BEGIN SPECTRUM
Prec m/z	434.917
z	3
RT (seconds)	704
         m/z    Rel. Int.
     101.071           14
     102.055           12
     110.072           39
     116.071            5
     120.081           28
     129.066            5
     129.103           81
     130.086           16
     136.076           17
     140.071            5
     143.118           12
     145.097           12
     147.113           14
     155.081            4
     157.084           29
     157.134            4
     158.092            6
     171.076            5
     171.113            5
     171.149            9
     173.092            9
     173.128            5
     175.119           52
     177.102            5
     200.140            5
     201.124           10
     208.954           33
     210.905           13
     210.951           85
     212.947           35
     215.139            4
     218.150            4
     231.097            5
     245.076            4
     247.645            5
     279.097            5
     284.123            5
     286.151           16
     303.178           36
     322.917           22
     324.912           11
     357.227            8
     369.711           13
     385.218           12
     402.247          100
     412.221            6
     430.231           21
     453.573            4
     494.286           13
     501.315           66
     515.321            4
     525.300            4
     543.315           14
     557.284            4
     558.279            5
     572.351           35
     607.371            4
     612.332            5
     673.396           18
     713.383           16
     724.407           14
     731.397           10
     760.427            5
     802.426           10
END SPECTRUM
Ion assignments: 175.119 y1 +R, 303.178 y2 +Q, 402.247 y3 +V, 501.315 y4 +V, 572.351 y5 +A, 673.396 y6 +T, 760.427 y7 +S, 200.140 b2 +KA, 430.231 b4 +TE, 543.315 b5 +I, 731.397 b7 +ST, 802.426 b8 +A, 158.092 y1-NH3, 286.151 y2-NH3, 385.218 y3-NH3, 412.221 b4-H2O, 525.300 b5-H2O, 612.332 b6-H2O, 713.383 b7-H2O, 515.321 a5, 143.118 int. AV-CO, 145.097 int. AT-CO, 155.081 int. AT-H2O, 171.113 int. AV, 173.092 int. AT, 173.128 int. IS-CO, 201.124 int. IS, 231.097 int. TE, 101.071 imm Q, 102.055 imm E
Putative peptide: KATEISTAVVQR (0.99)
Modified residues: none
Explained intensity: 49%
Bond coverage: 9 of 11
Protein match: Formin-binding protein 4 (FNBP4, Q8N3X1)
Position in protein: 792-803
Taxon: Homo sapiens
Precursor neutral mass: 1301.729 Da

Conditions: The origin of the sample is Homo sapiens. Sample details: material: peripheral blood mononuclear cells; treatment: inflammatory stimulation plus dexamethasone; extract: nuclear proteins; method: Q Exactive LC-MS/MS. Proteins were digested with trypsin. The experiment used HCD for fragmentation.